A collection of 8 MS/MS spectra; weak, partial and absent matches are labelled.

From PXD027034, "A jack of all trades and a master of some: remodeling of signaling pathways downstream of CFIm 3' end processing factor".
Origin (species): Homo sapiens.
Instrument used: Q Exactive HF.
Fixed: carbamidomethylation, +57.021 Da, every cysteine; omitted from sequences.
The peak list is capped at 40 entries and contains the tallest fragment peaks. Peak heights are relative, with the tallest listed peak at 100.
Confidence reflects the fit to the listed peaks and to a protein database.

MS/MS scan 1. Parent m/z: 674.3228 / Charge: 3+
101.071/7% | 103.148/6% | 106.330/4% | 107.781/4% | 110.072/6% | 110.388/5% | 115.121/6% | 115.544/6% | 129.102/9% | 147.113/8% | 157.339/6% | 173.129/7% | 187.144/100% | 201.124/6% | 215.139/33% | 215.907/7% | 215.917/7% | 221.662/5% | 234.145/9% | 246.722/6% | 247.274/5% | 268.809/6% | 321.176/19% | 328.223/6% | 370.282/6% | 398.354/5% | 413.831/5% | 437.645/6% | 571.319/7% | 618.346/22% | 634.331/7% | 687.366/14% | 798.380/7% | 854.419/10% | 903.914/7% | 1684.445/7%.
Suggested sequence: not identified

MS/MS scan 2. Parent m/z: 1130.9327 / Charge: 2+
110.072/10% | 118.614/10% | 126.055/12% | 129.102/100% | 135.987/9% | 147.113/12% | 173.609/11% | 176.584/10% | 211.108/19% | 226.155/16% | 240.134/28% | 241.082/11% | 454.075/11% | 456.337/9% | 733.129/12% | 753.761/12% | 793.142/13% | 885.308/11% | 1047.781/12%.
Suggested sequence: unidentified

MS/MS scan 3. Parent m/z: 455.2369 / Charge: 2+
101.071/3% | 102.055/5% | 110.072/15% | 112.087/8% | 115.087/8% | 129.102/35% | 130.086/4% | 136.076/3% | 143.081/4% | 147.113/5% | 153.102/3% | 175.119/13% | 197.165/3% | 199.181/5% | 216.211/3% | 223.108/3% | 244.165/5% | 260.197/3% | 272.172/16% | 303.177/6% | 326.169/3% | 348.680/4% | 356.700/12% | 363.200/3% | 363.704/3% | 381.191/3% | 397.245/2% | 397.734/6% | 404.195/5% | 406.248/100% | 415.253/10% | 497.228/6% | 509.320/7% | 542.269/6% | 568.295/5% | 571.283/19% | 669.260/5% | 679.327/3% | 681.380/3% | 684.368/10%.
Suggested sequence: not identified

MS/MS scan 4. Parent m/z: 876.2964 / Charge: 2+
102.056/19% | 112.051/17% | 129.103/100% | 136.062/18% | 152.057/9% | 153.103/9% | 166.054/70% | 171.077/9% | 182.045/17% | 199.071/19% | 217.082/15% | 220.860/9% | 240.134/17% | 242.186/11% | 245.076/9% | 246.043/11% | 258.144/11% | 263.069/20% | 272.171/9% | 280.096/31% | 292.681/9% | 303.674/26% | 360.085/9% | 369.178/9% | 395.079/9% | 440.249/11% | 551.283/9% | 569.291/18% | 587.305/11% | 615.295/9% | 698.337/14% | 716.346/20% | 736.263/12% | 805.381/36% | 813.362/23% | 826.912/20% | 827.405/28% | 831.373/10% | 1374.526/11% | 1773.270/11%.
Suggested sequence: ESLKEEDES(ph)DDDNM(ox)
Probability: 90%
Fragment annotation:
* 166.054 = y1
* 280.096 = y2
* 217.082 = b2
* 587.305 = b5
* 716.346 = b6
* 831.373 = b7
* 263.069 = y2-NH3
* 199.071 = b2-H2O
* 440.249 = b4-H2O
* 569.291 = b5-H2O
* 698.337 = b6-H2O
* 813.362 = b7-H2O
* 1374.526 = b12-H3PO4
* 102.056 = a1

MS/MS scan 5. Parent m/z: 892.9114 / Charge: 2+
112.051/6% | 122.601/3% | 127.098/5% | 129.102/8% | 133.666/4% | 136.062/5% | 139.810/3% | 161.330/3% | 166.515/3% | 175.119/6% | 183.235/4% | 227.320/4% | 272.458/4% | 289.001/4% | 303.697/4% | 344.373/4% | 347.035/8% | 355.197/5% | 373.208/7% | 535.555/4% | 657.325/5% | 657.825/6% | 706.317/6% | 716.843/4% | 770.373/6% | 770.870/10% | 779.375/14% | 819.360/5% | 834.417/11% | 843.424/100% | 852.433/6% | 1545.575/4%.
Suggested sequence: no peptide assigned

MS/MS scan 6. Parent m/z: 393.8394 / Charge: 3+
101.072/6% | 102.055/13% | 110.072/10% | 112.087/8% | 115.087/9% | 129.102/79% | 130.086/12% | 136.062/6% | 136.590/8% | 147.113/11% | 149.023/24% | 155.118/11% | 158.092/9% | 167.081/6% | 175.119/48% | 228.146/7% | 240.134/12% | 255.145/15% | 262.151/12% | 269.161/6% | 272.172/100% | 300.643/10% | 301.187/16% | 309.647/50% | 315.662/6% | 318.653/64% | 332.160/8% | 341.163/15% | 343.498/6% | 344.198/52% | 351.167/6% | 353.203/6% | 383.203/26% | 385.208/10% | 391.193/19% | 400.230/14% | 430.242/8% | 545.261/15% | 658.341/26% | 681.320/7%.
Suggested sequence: no peptide assigned

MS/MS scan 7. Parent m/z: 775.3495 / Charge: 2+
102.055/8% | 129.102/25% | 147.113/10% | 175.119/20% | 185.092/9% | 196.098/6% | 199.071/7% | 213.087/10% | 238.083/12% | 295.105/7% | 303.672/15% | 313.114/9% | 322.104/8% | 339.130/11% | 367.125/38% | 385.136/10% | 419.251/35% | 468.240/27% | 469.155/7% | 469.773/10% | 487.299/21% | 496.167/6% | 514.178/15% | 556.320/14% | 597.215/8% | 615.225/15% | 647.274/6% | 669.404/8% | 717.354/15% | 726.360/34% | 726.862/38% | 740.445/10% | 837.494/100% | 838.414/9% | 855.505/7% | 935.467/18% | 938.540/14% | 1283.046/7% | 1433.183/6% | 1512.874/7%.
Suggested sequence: none found

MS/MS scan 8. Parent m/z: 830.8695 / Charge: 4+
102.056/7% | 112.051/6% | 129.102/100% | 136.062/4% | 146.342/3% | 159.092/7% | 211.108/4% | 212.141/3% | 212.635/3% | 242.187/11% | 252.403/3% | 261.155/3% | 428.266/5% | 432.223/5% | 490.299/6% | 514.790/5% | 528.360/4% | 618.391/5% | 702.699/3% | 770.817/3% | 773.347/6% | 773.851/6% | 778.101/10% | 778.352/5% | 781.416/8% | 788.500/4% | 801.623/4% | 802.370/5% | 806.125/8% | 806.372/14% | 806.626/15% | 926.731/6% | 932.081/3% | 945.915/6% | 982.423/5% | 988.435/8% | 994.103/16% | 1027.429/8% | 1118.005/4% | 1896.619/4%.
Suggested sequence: no peptide assigned